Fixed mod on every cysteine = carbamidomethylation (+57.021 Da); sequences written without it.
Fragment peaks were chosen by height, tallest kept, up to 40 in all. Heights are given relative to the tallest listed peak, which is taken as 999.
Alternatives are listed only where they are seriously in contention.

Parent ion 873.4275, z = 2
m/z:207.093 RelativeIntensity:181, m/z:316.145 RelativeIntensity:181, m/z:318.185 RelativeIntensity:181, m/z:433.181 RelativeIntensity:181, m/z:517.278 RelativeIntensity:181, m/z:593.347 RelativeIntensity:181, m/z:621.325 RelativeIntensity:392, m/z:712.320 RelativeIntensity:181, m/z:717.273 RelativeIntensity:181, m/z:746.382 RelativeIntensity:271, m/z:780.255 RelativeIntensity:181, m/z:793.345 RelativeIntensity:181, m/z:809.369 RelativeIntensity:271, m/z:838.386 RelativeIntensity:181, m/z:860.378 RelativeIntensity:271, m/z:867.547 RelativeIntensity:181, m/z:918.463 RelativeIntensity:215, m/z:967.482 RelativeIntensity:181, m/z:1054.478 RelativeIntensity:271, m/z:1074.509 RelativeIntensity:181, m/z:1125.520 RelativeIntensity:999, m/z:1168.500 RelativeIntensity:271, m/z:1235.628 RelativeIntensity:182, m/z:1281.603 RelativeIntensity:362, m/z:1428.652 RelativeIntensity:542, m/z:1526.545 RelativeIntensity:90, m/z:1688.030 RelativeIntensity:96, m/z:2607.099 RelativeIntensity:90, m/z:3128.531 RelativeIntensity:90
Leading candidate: GFIFGVASSAYQ[+0.9840]VEGGR
Certainty: probable
PTMs: deamidation on Q12
Molecular formula: C79H116N20O25
Theoretical neutral mass: 1744.8420 Da
Intensity explained: 51%
Cleavages seen: 7 of 16
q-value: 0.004
Source protein: Myrosinase 1 (TGG1, P37702)
Residues: 46-62
Protein's organism: Arabidopsis thaliana
Neutral mass: 1744.840 Da
Order not fixed by the main ion series: G1-I3, G5-V6, S9-A10, Y11-Q12, V13-R17
Annotated peaks: 318.185 [b3+]; 517.278 [y5+]; 593.347 [a6+]; 621.325 [b6+]; 809.369 [y7+]; 967.482 [y9+]; 1054.478 [y10+]; 1125.520 [y11+]; 1281.603 [y13+]; 1428.652 [y14+]

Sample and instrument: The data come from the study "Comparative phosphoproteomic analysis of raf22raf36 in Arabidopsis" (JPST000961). Species: Arabidopsis thaliana. Protein digestion was performed with trypsin. The instrument used was TripleTOF 5600.